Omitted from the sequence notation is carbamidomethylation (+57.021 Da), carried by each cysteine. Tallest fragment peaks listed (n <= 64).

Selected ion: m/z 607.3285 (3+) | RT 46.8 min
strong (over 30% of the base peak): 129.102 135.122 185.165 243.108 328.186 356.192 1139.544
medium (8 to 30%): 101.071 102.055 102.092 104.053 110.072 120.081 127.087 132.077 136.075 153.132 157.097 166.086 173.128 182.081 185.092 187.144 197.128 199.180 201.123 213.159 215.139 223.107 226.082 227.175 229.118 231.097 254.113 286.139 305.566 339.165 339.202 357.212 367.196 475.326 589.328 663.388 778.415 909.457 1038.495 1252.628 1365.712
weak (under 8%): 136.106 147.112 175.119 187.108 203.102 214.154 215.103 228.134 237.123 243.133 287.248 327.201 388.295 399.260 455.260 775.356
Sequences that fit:
1. VINQILTEMDGMSTK[+6.0201]K[+6.0201] [secure, 99%]
Mods: a heavy SILAC label on K15 and a heavy SILAC label on K16; Precursor mass error: +0.8 ppm; Protein: Transitional endoplasmic reticulum ATPase (Vcp, Q01853); Residues whose order the peaks leave open: V1-I2, G11-M12
Fragment assignments:
101.07  Imm-Q
102.06  Imm-E
104.05  Imm-M
135.12  y1-H2O
136.11  y1-NH3
153.13  y1
185.17  a2
213.16  b2
287.25  y2
327.20  b3
356.19  internal-INQ
388.30  y3
455.26  b4
475.33  y4
663.39  y6
778.42  y7
909.46  y8
1038.50  y9
1139.54  y10
1252.63  y11
1365.71  y12

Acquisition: Species: Mus musculus. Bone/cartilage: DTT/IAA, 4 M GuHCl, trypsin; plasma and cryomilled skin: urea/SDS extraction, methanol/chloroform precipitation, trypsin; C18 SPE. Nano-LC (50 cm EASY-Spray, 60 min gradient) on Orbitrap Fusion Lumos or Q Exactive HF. Sample conditions: treatment: pulsed SILAC heavy lysine diet. The digest was prepared with trypsin. Spectra were acquired by HCD fragmentation.